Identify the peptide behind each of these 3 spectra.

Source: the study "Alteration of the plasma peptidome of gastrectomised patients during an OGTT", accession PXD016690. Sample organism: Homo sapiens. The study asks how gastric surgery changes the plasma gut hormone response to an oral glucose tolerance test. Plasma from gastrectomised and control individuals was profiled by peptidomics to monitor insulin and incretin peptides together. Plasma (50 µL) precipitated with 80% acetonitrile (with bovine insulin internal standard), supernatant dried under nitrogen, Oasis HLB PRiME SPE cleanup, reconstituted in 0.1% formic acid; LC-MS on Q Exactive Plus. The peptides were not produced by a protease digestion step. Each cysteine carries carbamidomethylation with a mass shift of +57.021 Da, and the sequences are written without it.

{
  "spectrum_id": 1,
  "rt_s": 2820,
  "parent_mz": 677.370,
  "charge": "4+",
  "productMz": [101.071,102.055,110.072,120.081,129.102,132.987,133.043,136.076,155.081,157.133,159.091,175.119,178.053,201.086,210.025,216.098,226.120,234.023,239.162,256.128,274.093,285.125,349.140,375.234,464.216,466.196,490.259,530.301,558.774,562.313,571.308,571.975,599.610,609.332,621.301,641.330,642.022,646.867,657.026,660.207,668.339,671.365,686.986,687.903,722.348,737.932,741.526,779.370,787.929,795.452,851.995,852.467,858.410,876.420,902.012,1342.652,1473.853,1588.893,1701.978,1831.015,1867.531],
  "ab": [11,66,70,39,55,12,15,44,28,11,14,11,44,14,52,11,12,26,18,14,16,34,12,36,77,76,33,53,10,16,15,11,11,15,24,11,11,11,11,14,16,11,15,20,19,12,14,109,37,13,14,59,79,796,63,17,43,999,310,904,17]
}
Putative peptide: AYGRKYVPRAVLVDLEPGTMDSIR (good)
Theoretical neutral mass: 2705.4323 Da; Matched intensity: 77%
What each peak is: 102.055 = Imm-E, 136.076 = Imm-Y, 155.081 = PG internal, 175.119 = y1, 256.128 = PGT internal, 375.234 = y3, 490.259 = y4, 530.301 = b14+++, 621.301 = y5, 687.903 = b12++, 722.348 = y6, 779.370 = y7, 858.410 = y8-H2O, 876.420 = y8, 1473.853 = b13, 1588.893 = b14, 1701.978 = b15, 1831.015 = b16

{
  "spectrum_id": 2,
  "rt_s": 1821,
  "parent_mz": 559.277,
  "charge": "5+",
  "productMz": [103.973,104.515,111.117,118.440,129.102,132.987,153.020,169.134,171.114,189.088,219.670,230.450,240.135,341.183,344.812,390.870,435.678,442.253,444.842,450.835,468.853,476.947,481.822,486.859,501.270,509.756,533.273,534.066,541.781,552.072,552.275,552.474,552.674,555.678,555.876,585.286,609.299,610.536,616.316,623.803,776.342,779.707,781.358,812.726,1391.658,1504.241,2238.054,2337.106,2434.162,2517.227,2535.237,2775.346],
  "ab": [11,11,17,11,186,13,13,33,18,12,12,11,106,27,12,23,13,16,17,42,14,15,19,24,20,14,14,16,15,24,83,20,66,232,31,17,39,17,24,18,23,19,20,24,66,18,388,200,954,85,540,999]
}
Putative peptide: EKTPVSDRVTKCCTESLVNRRPC (good)
Theoretical neutral mass: 2791.3528 Da; Matched intensity: 58%
What each peak is: 240.135 = b2-H2O, 341.183 = b3-H2O, 501.270 = y8++, 555.678 = prec-H2O^5, 555.876 = prec-NH3^5, 616.316 = y10++, 776.342 = y12++, 779.707 = y19+++, 1391.658 = y11, 2238.054 = y18, 2337.106 = y19, 2434.162 = y20, 2517.227 = b21, 2535.237 = y21

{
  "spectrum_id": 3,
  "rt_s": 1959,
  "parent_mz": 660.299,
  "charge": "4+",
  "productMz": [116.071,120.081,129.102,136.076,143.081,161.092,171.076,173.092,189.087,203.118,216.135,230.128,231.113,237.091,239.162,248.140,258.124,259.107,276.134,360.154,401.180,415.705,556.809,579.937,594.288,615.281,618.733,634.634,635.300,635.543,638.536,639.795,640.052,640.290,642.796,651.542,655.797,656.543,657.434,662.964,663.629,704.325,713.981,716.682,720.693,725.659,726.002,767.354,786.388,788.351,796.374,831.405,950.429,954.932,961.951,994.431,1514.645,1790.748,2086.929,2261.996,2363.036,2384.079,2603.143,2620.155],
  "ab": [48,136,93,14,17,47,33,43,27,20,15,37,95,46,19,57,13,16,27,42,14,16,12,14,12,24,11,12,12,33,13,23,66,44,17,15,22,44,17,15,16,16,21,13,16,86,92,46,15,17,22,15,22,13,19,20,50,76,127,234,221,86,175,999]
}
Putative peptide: QFTSSTSYNRGDSTFESKSYKM(+15.99)A (good)
Theoretical neutral mass: 2637.1653 Da; Matched intensity: 35%
What each peak is: 120.081 = Imm-F, 136.076 = Imm-Y, 173.092 = y2-CH4SO, 237.091 = y2, 248.140 = a2, 258.124 = b2-H2O, 259.107 = b2-NH3, 276.134 = b2, 360.154 = b3-NH3, 415.705 = y7++, 615.281 = y5, 655.797 = prec-H2O++++, 662.964 = y17+++, 704.325 = b19+++, 725.659 = y19+++, 788.351 = y21+++, 950.429 = y16++, 1514.645 = b14-H2O, 1790.748 = b16-H2O, 2261.996 = y20, 2363.036 = y21, 2384.079 = b21-H2O